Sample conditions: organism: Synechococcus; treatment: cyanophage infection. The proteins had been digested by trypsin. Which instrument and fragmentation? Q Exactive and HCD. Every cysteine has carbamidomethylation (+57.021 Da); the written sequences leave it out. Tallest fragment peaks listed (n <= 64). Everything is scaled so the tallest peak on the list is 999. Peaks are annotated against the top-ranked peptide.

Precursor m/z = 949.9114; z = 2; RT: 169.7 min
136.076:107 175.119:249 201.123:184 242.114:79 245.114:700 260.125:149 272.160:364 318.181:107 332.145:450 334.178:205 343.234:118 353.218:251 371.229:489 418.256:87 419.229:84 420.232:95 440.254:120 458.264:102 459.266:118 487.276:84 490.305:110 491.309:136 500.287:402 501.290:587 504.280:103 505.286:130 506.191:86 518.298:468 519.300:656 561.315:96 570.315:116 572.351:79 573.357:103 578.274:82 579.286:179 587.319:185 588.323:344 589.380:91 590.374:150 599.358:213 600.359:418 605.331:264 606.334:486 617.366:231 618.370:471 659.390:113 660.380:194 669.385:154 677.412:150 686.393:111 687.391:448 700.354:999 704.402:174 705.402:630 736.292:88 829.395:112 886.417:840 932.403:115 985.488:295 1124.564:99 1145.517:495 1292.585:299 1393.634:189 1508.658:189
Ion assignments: 700.354: y(5) | 886.417: y(7) | 1145.517: y(9) | 1292.585: y(10) | 985.488: y(8) | 175.119: y(1) | 1393.634: y(11) | 1508.658: y(12) | 260.125: b(3) | 829.395: y(6) | 736.292: b(7)-H2O | 506.191: b(5) | 242.114: b(3)-H2O
ID: TGTMDTFCVGEPWNQR
Confidence: 99%
Molecular formula: C80H119N23O27S2
Monoisotopic mass: 1897.8087 Da
Precursor mass error: -0.2 ppm
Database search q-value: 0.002
Precursor neutral mass: 1897.808 Da
Peptide ends: one end was not made by the enzyme
Order taken from the database: T1-T3, P12-Q15